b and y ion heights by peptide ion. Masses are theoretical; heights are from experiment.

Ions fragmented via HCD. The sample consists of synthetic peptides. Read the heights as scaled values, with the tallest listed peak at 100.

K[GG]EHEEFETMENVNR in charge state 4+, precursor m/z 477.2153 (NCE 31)
175.119: 17 y1
251.640: 2 y4++
289.162: 47 y2
372.188: 4 b2
381.682: 2 y6++
384.170: 12 b5++
388.230: 37 y3
457.704: 25 b6++
502.273: 100 y4
509.247: 5 b3
522.225: 38 b7++
555.239: 7 y13+++
572.749: 55 b8++
631.316: 78 y5
638.289: 11 b4
702.790: 2 b10++
762.356: 12 y6
767.332: 22 b5
914.400: 19 b6
1043.443: 25 b7
1144.491: 13 b8

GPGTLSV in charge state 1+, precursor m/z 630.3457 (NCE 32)
118.086: 4 y1
155.081: 35 b2
205.118: 28 y2
212.103: 47 b3
313.151: 100 b4
318.202: 9 y3
426.235: 84 b5
513.267: 32 b6
573.324: 11 y6

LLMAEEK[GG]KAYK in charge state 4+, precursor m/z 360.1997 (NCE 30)
147.113: 47 y1
227.175: 27 b2
255.158: 2 y4++
310.176: 34 y2
358.216: 4 b3
376.227: 6 y5++
381.213: 27 y3
440.748: 10 y6++
505.269: 21 y7++
509.308: 21 y4
540.788: 100 y8++
606.308: 35 y9++
751.446: 17 y5
880.489: 20 y6
1009.531: 11 y7
1080.568: 3 y8

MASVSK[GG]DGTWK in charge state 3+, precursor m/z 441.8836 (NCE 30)
147.113: 34 y1
203.085: 46 b2
290.117: 14 b3
333.192: 29 y2
389.185: 2 b4
424.717: 10 y6++
434.240: 10 y3
468.233: 35 y7++
491.261: 54 y4
517.767: 17 y8++
561.283: 14 y9++
589.269: 3 b10++
596.801: 11 y10++
606.288: 82 y5
848.426: 23 y6
935.458: 100 y7
1034.526: 9 y8

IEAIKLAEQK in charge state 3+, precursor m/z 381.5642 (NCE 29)
147.113: 90 y1
243.134: 30 b2
275.171: 35 y2
314.171: 25 b3
358.719: 42 y6++
404.214: 10 y3
415.261: 18 y7++
450.779: 38 y8++
475.251: 50 y4
515.301: 53 y9++
588.335: 100 y5
716.430: 79 y6
829.514: 21 y7

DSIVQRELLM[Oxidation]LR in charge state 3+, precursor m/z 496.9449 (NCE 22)
175.119: 1 y1
203.066: 10 b2
274.665: 1 y4++
316.150: 8 b3
414.714: 1 b7++
415.219: 4 b4
435.238: 3 y3
471.256: 3 b8++
473.779: 7 y7++
537.808: 32 y8++
548.323: 8 y4
587.342: 100 y9++
643.884: 50 y10++
661.407: 2 y5
687.400: 2 y11++
790.449: 1 y6
828.421: 2 b7
941.505: 1 b8

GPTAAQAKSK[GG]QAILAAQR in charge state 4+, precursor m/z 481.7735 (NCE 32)
155.081: 17 b2
175.119: 8 y1
256.129: 9 b3
279.672: 3 y5++
303.178: 6 y2
327.166: 3 b4
352.193: 2 b10+++
374.215: 28 y3
398.203: 3 b5
445.252: 79 y4
526.262: 2 b6
541.306: 4 b16+++
558.336: 100 y5
591.815: 2 b11++
627.333: 3 b12++
664.394: 3 y11++
671.420: 16 y6
683.875: 2 b13++
699.912: 5 y12++
725.394: 1 b8
742.457: 11 y7
763.942: 2 y13++
799.460: 8 y14++
870.516: 4 y8
1199.686: 1 y10

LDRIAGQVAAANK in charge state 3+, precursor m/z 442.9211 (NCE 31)
147.113: 9 y1
229.118: 3 b2
237.637: 4 y5++
261.156: 28 y2
287.171: 3 y6++
313.685: 1 b6++
332.193: 26 y3
377.714: 14 b7++
385.219: 12 b3
403.230: 56 y4
427.248: 3 b8++
474.267: 100 y5
498.303: 8 b4
549.823: 3 y11++
569.341: 21 b5
573.336: 32 y6
590.825: 1 b12++
607.336: 8 y12++
626.362: 26 b6
701.394: 1 y7
754.421: 92 b7
758.416: 2 y8
853.489: 7 b8
924.526: 1 b9

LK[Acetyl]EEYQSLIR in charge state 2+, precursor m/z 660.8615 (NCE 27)
175.119: 8 y1
284.197: 55 b2
288.203: 6 y2
401.287: 3 y3
413.239: 14 b3
488.319: 12 y4
542.282: 7 b4
604.320: 27 y9++
616.378: 11 y5
705.345: 1 b5
779.441: 21 y6
833.404: 2 b6
908.484: 29 y7
1033.520: 2 b8
1037.526: 100 y8
1146.604: 1 b9
1207.632: 3 y9

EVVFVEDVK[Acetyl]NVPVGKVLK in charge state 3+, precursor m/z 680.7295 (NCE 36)
147.113: 8 y1
229.118: 44 b2
260.197: 11 y2
328.187: 9 b3
359.265: 7 y3
370.755: 5 y7++
475.255: 3 b4
487.360: 3 y4
544.382: 16 y5
562.364: 8 y10++
574.324: 1 b5
611.898: 6 y11++
643.450: 3 y6
669.411: 7 y12++
733.932: 13 y13++
740.503: 100 y7
783.467: 8 y14++
839.571: 13 y8
857.001: 6 y15++
953.614: 30 y9
1123.720: 25 y10
1222.788: 4 y11
1337.815: 8 y12
1466.858: 6 y13

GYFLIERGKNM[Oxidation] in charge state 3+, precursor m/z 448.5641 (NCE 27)
166.053: 6 y1
221.092: 9 b2
280.096: 4 y2
368.160: 3 b3
375.682: 3 y6++
432.224: 27 y7++
465.213: 1 y4
488.766: 45 y8++
562.300: 100 y9++
621.314: 2 y5
750.356: 5 y6
863.440: 9 y7
976.524: 2 y8

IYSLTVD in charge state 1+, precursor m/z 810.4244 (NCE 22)
334.161: 9 y3
364.187: 15 b3
447.245: 20 y4
477.271: 30 b4
534.277: 32 y5
578.318: 66 b5
677.387: 100 b6

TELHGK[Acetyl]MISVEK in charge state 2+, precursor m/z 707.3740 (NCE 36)
147.113: 100 y1
231.098: 84 b2
276.155: 58 y2
354.687: 16 b6++
375.224: 17 y3
420.208: 5 b7++
462.256: 53 y4
481.241: 44 b4
520.266: 7 b9++
535.787: 69 y9++
538.262: 26 b5
575.340: 6 y5
592.329: 8 y10++
706.380: 22 y6
708.367: 96 b6
839.408: 79 b7
876.486: 15 y7
933.507: 83 y8
952.492: 33 b8
1039.524: 20 b9
1070.566: 32 y9

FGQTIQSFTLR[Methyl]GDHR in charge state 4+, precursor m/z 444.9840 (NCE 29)
175.119: 16 y1
205.097: 5 b2
312.178: 100 y2
327.675: 1 y5++
333.156: 14 b3
339.186: 2 y8+++
384.217: 4 y6++
434.203: 20 b4
434.741: 16 y7++
508.275: 13 y8++
547.287: 4 b5
551.791: 47 y9++
615.821: 41 y10++
733.375: 2 b13++